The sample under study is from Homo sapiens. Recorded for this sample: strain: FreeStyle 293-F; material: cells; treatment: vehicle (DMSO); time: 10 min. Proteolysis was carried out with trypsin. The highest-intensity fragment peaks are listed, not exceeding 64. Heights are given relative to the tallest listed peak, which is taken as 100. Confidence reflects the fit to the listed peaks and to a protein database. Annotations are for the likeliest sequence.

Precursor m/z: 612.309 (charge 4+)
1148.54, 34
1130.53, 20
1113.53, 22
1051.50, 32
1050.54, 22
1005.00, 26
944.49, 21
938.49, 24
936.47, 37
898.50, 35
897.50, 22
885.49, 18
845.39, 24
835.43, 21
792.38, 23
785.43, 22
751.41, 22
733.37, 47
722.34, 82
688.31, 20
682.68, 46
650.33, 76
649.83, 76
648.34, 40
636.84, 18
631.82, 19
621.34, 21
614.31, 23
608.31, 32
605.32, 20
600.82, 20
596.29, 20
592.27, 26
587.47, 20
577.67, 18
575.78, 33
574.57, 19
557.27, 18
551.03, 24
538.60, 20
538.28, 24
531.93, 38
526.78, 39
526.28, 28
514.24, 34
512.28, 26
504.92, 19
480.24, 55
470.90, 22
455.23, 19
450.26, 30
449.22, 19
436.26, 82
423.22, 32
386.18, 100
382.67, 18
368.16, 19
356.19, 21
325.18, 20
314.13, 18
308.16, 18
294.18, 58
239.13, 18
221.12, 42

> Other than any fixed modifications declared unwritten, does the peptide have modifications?
No reportable modification.

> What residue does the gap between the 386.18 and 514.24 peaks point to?
The gap comes to 128.06. The residue that fits is glutamine (Q), residue mass 128.06.

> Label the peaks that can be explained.
386.18 b3
722.34 y6
436.26 int KLGH
650.33 b11 2+ M+1
649.83 b11 2+
294.18 y2
480.24 y4
733.37 y19 3+
221.12 a2
936.47 y8
514.24 b4
1148.54 y10
608.31 y5
1051.50 y9
423.22 y3
845.39 b7-H2O
356.19 int LNQ
835.43 y7
1130.53 y10-H2O
314.13 int PDT
382.67 b6 2+

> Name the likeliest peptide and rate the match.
{"TFHQYSVKLGHPDTLNQGEFK": "almost certain"}

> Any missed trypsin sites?
missed=1; after K8.

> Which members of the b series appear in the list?
b3, b4, b6 and b11.